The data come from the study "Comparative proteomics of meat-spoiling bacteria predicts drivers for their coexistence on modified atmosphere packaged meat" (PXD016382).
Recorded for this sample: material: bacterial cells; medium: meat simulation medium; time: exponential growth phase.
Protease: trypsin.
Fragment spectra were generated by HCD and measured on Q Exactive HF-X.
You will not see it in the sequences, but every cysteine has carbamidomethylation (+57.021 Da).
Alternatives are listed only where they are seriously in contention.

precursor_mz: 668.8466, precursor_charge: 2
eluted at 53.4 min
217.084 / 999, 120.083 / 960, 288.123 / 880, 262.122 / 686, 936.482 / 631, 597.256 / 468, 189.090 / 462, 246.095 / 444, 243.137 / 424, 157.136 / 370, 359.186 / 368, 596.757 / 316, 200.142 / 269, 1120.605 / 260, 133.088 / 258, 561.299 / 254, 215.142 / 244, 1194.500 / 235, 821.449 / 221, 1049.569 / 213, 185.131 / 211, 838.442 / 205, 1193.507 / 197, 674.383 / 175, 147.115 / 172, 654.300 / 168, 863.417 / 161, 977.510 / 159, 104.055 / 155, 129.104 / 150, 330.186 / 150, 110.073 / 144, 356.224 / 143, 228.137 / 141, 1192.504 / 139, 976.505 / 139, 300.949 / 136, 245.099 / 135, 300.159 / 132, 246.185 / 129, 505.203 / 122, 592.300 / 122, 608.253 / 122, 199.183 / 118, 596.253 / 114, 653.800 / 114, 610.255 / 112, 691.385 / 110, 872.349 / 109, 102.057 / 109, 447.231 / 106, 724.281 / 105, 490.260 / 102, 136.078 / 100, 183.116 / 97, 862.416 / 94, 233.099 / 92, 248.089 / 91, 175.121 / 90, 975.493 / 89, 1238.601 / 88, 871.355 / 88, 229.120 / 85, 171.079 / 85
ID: SEAIDFIAN[Deamidated]EVK
ID confidence: probable, 95%
Lower-ranked matches: none
Elemental formula: C59H93N13O22
Calculated mass: 1335.6558 Da
Error: +17.1 ppm
Share of listed intensity explained: 41%
Cleavages seen: 9 of 11
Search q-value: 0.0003
Stretches of unproven order: S1-E2, N9-E10
Peaks accounted for: 102.06 (E immonium) | 120.08 (F immonium) | 129.10 (y1-H2O) | 147.12 (y1) | 189.09 (a2) | 217.08 (b2) | 246.19 (y2) | 288.12 (b3) | 300.16 (internal-AID) | 447.23 (internal-AIDF) | 490.26 (y4) | 561.30 (y5) | 674.38 (y6) | 821.45 (y7) | 936.48 (y8) | 1049.57 (y9) | 1120.61 (y10)